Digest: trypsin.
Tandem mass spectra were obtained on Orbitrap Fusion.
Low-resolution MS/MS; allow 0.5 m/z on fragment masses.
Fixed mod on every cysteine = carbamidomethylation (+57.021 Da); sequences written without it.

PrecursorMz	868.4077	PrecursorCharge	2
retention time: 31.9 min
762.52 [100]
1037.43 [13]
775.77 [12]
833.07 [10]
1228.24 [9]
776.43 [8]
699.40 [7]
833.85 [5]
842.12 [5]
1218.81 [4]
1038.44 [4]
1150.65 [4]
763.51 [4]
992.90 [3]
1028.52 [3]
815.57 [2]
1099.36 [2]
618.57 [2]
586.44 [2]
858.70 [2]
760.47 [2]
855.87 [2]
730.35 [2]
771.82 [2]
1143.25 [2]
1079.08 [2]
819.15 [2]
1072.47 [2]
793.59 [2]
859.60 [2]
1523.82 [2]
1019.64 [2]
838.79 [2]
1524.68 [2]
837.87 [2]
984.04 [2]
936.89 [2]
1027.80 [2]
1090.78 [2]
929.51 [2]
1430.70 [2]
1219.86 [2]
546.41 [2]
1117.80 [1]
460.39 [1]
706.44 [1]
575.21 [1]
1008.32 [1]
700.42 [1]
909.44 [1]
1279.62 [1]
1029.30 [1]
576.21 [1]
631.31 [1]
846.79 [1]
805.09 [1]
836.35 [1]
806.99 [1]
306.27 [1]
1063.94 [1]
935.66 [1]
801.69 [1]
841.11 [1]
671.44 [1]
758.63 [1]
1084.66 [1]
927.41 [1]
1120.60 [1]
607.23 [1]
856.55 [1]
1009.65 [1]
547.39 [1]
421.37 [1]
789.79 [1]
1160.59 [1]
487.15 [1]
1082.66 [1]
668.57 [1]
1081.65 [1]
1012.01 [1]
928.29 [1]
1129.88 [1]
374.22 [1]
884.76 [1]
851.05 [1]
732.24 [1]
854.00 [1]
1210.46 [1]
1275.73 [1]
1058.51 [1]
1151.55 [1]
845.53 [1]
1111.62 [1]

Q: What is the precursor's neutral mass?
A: (m/z − 1.00728) × 2 = 1734.801 Da.

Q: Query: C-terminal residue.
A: Arginine (R).

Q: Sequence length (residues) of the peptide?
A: Length: 15 residues.

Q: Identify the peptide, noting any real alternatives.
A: VIPFELPM[Oxidation]GEGEDMR (prob. 0.99)

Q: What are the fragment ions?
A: 586.44 b5, 699.40 b6, 700.42 b6 isotope, 762.52 y13++, 776.43 y7-NH3, 1037.43 y9, 1038.44 y9 isotope, 1150.65 y10, 1151.55 y10 isotope